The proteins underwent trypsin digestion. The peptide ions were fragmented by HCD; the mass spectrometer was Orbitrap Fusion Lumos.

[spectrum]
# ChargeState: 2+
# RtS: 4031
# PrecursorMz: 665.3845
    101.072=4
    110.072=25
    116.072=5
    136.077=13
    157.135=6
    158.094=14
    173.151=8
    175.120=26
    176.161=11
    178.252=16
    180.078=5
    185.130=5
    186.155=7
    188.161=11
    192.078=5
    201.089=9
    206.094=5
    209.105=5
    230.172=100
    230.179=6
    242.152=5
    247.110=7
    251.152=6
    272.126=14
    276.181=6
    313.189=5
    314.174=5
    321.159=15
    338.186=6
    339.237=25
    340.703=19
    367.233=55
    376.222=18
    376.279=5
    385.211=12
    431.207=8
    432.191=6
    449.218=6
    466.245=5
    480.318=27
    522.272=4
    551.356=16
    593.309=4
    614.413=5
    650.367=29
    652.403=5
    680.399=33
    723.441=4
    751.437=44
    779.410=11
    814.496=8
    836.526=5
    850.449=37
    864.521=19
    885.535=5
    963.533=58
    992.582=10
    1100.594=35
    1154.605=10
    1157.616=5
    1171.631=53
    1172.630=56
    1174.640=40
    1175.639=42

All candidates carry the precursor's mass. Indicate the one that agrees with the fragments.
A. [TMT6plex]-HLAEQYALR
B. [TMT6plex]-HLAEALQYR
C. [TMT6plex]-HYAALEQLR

B, i.e. [TMT6plex]-HLAEALQYR. Match counts for b and y ions: 10 for A, 16 for B and 3 for C.

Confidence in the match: very high, 99%
Peak annotations: 101.072 [imm(Q)], 110.072 [imm(H)], 136.077 [imm(Y)], 157.135 [internal LA-CO], 158.094 [y1-NH3], 175.120 [y1], 185.130 [internal LA], 201.089 [internal AE], 230.172 [whole tag], 242.152 [internal LQ], 272.126 [internal AEA], 313.189 [internal ALQ], 314.174 [internal LAE], 321.159 [y2-NH3], 338.186 [y2], 339.237 [a1], 340.703 [b4²⁺], 367.233 [b1], 376.222 [b5²⁺], 385.211 [internal LAEA], 449.218 [y3-NH3], 466.245 [y3], 480.318 [b2], 551.356 [b3], 650.367 [y5], 652.403 [a4], 680.399 [b4], 723.441 [a5], 751.437 [b5], 779.410 [y6], 836.526 [a6], 850.449 [y7], 864.521 [b6], 963.533 [y8], 992.582 [b7]